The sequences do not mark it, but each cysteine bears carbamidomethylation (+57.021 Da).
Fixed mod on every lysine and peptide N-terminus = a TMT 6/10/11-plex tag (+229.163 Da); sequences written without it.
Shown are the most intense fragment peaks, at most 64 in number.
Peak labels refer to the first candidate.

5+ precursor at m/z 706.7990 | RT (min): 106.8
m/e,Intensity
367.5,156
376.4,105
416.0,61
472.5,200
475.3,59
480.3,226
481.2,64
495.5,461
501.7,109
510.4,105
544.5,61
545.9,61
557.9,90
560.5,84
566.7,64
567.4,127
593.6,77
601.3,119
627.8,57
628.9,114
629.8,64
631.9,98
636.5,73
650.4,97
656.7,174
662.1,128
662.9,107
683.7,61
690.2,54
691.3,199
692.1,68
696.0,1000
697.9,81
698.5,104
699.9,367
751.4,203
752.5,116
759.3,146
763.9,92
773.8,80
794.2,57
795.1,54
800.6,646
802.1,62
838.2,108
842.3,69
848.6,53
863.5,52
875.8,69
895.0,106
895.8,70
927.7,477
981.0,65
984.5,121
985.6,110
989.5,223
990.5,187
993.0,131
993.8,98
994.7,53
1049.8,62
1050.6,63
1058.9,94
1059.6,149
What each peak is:
* 601.3 = y5
* 989.5 = y9
* 495.5 = y9++
* 545.9 = y10++
* 802.1 = y15++
* 800.6 = y23+++
* 895.0 = y26+++
* 480.3 = b2
* 650.4 = b4
* 751.4 = b5
* 376.4 = b5++
* 848.6 = b6
* 510.4 = b8++
* 993.0 = b18++
* 1058.9 = b19++
* 481.2 = b2 isotope
* 752.5 = b5 isotope
Candidate peptides:
  LHIGTPGNLGTLRPVATGMPVQTPGPHDVLVR	0.90
PTMs: only the fixed ones | Formula: C154[13C]4H262N45[15N]O43S | Theoretical neutral mass: 3528.9554 Da | Mass error: +0.9 ppm | Share of listed intensity explained: 32% | Bonds covered: 12 of 31 | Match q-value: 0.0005 | From protein: 6-deoxyerythronolide-B synthase EryA1 (PAPYR_2110, A0ABQ8UUU9) | Residues: 4056-4087 | Observed mass: 3528.959 Da

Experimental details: Species of origin: Paratrimastix pyriformis. Experimental condition: material: cells; tmt channels: differential centrifugation subcellular fractions (LOPIT). Cleavage enzyme: trypsin. Instrument: Orbitrap Fusion; fragmentation: CID. Low-resolution MS/MS; allow 0.5 m/z on fragment masses.